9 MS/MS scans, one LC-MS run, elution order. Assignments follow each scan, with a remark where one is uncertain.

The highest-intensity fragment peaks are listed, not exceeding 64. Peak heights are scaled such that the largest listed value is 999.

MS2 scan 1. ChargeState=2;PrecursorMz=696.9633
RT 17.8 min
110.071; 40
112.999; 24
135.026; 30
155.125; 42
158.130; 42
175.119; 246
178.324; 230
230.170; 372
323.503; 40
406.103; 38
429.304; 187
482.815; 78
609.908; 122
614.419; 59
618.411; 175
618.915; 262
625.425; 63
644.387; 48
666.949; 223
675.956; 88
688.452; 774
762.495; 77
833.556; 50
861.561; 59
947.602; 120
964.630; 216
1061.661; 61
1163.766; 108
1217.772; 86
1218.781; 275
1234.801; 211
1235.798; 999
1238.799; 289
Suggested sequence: [+229.1629]-KAPVHVK[+229.1629]R
Match confidence: tentative
Explained peaks: Imm-H at 110.071; y1 at 175.119; whole tag at 230.170; b2 at 429.304; y6^2 at 482.815; b7^2 at 609.908; y3-NH3 at 614.419; b4 at 625.425; prec-NH3^2 at 688.452; b5 at 762.495; a6 at 833.556; b6 at 861.561; y6-NH3 at 947.602; y6 at 964.630

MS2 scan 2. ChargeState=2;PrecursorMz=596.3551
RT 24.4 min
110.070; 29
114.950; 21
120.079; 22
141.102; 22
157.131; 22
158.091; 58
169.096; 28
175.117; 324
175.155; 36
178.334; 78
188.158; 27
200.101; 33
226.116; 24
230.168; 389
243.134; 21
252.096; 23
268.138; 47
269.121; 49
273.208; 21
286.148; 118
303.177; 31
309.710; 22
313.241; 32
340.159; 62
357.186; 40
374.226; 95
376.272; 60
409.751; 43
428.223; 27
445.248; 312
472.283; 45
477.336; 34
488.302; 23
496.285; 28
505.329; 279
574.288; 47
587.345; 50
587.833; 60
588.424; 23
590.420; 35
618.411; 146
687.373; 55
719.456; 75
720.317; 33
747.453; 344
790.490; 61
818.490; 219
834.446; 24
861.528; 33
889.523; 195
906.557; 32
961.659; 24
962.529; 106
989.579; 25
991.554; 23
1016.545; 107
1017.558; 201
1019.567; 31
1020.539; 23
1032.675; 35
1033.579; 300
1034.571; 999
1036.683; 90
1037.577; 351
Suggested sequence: K[+229.1629]FIEAAQR
Match confidence: tentative
Not ruled out: [+229.1629]-KFIEAAQR, doubtful
Localization is not certain.
Explained peaks for the first candidate: Imm-F at 120.079; y1-NH3 at 158.091; y1 at 175.117; whole tag at 230.168; y2-NH3 at 286.148; y2 at 303.177; y3-NH3 at 357.186; b4^2 at 374.226; b5^2 at 409.751; y4-NH3 at 428.223; y4 at 445.248; a2 at 477.336; b2-NH3 at 488.302; b2 at 505.329; y5 at 574.288; prec-H2O^2 at 587.345; prec-NH3^2 at 587.833; a3 at 590.420; b3 at 618.411; y6 at 687.373; a4 at 719.456; b4 at 747.453; a5 at 790.490; b5 at 818.490; y7 at 834.446; a6 at 861.528; b6 at 889.523

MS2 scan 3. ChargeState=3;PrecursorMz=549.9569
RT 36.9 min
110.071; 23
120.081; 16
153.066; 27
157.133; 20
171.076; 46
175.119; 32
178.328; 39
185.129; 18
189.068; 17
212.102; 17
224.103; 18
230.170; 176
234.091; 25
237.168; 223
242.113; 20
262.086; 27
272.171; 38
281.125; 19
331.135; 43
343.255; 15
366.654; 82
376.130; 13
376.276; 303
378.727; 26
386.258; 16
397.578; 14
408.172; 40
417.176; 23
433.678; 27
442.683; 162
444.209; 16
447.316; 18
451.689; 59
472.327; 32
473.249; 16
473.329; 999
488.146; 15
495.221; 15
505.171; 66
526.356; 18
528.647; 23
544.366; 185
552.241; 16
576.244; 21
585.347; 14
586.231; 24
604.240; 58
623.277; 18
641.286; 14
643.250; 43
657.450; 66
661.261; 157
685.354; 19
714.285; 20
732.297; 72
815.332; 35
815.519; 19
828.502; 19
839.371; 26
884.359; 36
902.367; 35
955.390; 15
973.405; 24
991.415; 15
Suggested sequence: C[+57.0215]TGGEVGATSALAPK[+229.1629]
Match confidence: confident
Modifications: carbamidomethylation on C1 and a TMT 6/10/11-plex tag on K15; Molecular formula: C66[13C]4H119N18[15N]O24S; Share of listed intensity explained: 70%
Explained peaks: internal-AL-CO at 157.133; internal-AL at 185.129; whole tag at 230.170; a2 at 234.091; y2^2 at 237.168; b2 at 262.086; b4 at 376.130; y1 at 376.276; y2 at 473.329; b5 at 505.171; y3-H2O at 526.356; y3 at 544.366; a6 at 576.244; b6-H2O at 586.231; b6 at 604.240; b7-H2O at 643.250; y4 at 657.450; b7 at 661.261; b8-H2O at 714.285; b8 at 732.297; b9-H2O at 815.332; y6 at 815.519; b10-H2O at 902.367; b11-H2O at 973.405; b11 at 991.415

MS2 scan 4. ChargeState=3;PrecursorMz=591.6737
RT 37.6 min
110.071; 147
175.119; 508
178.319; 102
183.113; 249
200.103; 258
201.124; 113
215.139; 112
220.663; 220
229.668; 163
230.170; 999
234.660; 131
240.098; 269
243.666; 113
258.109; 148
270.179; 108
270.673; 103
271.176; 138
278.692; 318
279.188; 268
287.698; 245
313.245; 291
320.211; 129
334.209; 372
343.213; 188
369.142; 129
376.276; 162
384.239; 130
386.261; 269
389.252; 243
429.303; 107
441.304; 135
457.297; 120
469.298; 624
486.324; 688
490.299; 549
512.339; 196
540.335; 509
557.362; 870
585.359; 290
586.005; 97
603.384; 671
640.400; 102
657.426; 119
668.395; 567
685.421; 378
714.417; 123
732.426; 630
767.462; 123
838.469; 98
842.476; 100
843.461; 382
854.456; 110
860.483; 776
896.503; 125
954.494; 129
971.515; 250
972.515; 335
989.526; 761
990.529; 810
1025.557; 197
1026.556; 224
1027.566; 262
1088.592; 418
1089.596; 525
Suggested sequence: QK[+229.1629]AQVEQELTTLR
Match confidence: confident
Modifications: a TMT 6/10/11-plex tag on K2; Molecular formula: C73[13C]4H134N21[15N]O25; Share of listed intensity explained: 75%
Explained peaks: y1 at 175.119; internal-AQ at 200.103; internal-LT at 215.139; whole tag at 230.170; b2-H2O^2 at 234.660; internal-EQ-H2O at 240.098; b2^2 at 243.666; internal-EQ at 258.109; b3-H2O^2 at 270.179; b3-NH3^2 at 270.673; y2-NH3 at 271.176; b3^2 at 279.188; b4-H2O^2 at 334.209; b4^2 at 343.213; b5-NH3^2 at 384.239; y3 at 389.252; internal-K[+229.1629]A at 429.303; b2-NH3 at 469.298; b2 at 486.324; y4 at 490.299; b3-NH3 at 540.335; b3 at 557.362; prec-NH3^3 at 586.005; y5 at 603.384; a4 at 657.426; b4-NH3 at 668.395; b4 at 685.421; y6-H2O at 714.417; y6 at 732.426; b5-NH3 at 767.462; y7-H2O at 842.476; y7-NH3 at 843.461; y7 at 860.483; b6-NH3 at 896.503; y8-H2O at 971.515; y8 at 989.526; y8+i at 990.529; y9 at 1088.592; y9+i at 1089.596

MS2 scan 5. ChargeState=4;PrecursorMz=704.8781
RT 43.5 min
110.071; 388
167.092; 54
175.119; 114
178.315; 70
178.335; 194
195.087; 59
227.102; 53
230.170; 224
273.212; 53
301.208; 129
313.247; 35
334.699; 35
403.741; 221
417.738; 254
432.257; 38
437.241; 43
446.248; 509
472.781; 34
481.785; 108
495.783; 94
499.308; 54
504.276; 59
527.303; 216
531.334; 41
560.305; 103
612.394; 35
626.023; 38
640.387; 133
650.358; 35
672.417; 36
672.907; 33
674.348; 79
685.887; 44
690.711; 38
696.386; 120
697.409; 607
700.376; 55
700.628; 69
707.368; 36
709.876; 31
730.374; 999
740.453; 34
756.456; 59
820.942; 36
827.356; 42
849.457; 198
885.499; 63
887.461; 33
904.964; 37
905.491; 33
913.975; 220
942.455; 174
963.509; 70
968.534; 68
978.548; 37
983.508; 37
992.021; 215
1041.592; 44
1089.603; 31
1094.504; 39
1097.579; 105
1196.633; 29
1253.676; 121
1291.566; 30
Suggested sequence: unassigned

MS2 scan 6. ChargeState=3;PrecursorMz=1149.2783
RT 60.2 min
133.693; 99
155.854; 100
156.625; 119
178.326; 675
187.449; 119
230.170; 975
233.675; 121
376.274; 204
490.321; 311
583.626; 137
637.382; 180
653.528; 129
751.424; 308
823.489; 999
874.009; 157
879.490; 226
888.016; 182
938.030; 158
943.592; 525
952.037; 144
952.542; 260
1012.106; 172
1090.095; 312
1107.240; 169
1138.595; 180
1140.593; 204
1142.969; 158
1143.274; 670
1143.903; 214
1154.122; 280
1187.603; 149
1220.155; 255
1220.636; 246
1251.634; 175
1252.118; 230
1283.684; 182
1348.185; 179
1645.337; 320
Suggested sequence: [+229.1629]-LGK[+229.1629]ADETK[+229.1629]DEQFEQC[+57.0215]VQNFNK[+229.1629] picked at isotope +1
Match confidence: confident
Modifications: a TMT 6/10/11-plex tag on the N-terminus, a TMT 6/10/11-plex tag on K3, a TMT 6/10/11-plex tag on K8, carbamidomethylation on C15 and a TMT 6/10/11-plex tag on K21; Molecular formula: C139[13C]16H246N34[15N]4O47S; Share of listed intensity explained: 60%
Explained peaks: whole tag at 230.170; y1 at 376.274; y2 at 490.321; y3 at 637.382; y4 at 751.424; b9^2 at 823.489; y5 at 879.490; b10^2 at 888.016; b5 at 943.592; b11^2 at 952.037; b11^2+i at 952.542; b13^2 at 1090.095; y7 at 1138.595; prec-NH3^3 at 1143.274; b14^2 at 1154.122; y16^2 at 1251.634; b16^2 at 1283.684

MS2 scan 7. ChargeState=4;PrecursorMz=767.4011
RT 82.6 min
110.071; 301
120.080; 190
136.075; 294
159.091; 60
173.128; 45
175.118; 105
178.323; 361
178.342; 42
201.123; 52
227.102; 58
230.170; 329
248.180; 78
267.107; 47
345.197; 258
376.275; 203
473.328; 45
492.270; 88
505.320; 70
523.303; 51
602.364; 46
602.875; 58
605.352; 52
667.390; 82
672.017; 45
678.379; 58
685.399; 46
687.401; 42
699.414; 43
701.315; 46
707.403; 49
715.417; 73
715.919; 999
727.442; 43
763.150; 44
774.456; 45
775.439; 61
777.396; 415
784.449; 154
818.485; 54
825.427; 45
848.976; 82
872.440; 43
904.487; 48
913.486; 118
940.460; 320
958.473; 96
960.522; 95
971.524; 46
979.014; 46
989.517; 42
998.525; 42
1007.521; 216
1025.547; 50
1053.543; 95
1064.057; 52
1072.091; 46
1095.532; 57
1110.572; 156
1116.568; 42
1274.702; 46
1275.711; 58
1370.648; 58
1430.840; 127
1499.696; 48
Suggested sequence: [+229.1629]-N[+0.9840]FIGDYIGMEEHPELQQFVGK[+229.1629]R
Match confidence: confident
Modifications: a TMT 6/10/11-plex tag on the N-terminus, deamidation on N1 and a TMT 6/10/11-plex tag on K21; Molecular formula: C133[13C]8H214N32[15N]2O40S; Share of listed intensity explained: 71%
Explained peaks: Imm-H at 110.071; Imm-F at 120.080; Imm-Y at 136.075; y1 at 175.118; internal-PE at 227.102; whole tag at 230.170; internal-EH at 267.107; b1 at 345.197; b2 at 492.270; y11^3 at 523.303; y8^2 at 602.875; b3 at 605.352; y9^2 at 667.390; y15^3 at 672.017; y10-NH3^2 at 707.403; y10^2 at 715.919; prec-NH3^4 at 763.150; y11-H2O^2 at 775.439; b5 at 777.396; y11^2 at 784.449; y12^2 at 848.976; y13-H2O^2 at 904.487; y13^2 at 913.486; b6 at 940.460; y14^2 at 979.014; y15-H2O^2 at 998.525; y15^2 at 1007.521; a7 at 1025.547; b7 at 1053.543; y16^2 at 1064.057; b8 at 1110.572; b10 at 1370.648; y10 at 1430.840; b11 at 1499.696

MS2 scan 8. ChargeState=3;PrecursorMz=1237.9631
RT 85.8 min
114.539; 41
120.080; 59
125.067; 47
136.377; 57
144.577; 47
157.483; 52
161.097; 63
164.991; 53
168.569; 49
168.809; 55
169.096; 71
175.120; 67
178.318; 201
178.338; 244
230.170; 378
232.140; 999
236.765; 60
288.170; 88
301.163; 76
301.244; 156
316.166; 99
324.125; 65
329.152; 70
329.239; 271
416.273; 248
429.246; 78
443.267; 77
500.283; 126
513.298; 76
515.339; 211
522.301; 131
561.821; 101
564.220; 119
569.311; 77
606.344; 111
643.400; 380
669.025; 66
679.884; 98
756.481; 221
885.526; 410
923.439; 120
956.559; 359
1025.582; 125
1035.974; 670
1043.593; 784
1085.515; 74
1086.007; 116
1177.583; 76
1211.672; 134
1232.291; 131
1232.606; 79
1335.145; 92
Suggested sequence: [+229.1629]-VSVQLEASPAFLAVPEK[+229.1629]EQETYC[+57.0215]IC[+57.0215]GN[+0.9840]GR
Match confidence: confident
Modifications: a TMT 6/10/11-plex tag on the N-terminus, a TMT 6/10/11-plex tag on K17, carbamidomethylation on C23, carbamidomethylation on C25 and deamidation on N27; Molecular formula: C156[13C]8H261N39[15N]2O52S2; Share of listed intensity explained: 73%
Explained peaks: Imm-F at 120.080; internal-PA at 169.096; y1 at 175.120; whole tag at 230.170; y2 at 232.140; a1 at 301.244; internal-PAF at 316.166; b1 at 329.239; b2 at 416.273; internal-PAFL at 429.246; internal-PAFLA at 500.283; b3 at 515.339; y5 at 564.220; b4 at 643.400; b5 at 756.481; b6 at 885.526; b7 at 956.559; b8-H2O at 1025.582; y15^2 at 1035.974; b8 at 1043.593; y16^2 at 1085.515; y18^2 at 1177.583; b10 at 1211.672; prec-NH3^3 at 1232.291; y21^2 at 1335.145

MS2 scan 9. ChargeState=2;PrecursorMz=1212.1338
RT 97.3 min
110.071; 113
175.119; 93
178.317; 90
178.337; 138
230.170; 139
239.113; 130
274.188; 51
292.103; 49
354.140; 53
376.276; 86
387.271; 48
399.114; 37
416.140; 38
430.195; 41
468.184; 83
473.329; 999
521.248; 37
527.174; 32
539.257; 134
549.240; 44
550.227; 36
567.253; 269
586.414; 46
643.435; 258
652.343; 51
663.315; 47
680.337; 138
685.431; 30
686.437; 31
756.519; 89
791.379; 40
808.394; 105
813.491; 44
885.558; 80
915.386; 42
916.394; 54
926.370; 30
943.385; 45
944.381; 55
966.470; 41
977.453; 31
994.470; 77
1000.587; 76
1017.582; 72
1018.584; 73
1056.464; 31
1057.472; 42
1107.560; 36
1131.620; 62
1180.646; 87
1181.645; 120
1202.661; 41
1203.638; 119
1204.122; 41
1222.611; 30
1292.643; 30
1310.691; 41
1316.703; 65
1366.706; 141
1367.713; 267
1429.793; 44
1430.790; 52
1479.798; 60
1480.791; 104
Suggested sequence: HTDNVIQWLNAMDEIGLPK[+229.1629]
Match confidence: confident
Modifications: a TMT 6/10/11-plex tag on K19; Molecular formula: C105[13C]4H172N27[15N]O32S; Share of listed intensity explained: 61%
Explained peaks: Imm-H at 110.071; whole tag at 230.170; b2 at 239.113; b3 at 354.140; y1 at 376.276; internal-TDNV at 430.195; b4 at 468.184; y2 at 473.329; a5 at 539.257; b5-H2O at 549.240; b5-NH3 at 550.227; b5 at 567.253; y3 at 586.414; y4 at 643.435; a6 at 652.343; b6-NH3 at 663.315; b6 at 680.337; y5 at 756.519; b7 at 808.394; y6 at 885.558; b8-NH3 at 977.453; b8 at 994.470; y7 at 1000.587; b9 at 1107.560; y8 at 1131.620; y9 at 1202.661; b11 at 1292.643; y10 at 1316.703; y11 at 1429.793; y11+i at 1430.790

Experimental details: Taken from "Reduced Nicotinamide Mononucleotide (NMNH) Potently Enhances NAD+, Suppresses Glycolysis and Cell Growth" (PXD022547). Sampled organism(s): Homo sapiens. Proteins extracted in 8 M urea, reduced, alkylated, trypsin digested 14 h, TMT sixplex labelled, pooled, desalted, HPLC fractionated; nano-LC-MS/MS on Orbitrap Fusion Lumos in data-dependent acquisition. Sample details: material: cultured cells. Peptides were produced with trypsin as the protease. Tandem mass spectra were obtained on Orbitrap Fusion Lumos by means of HCD fragmentation.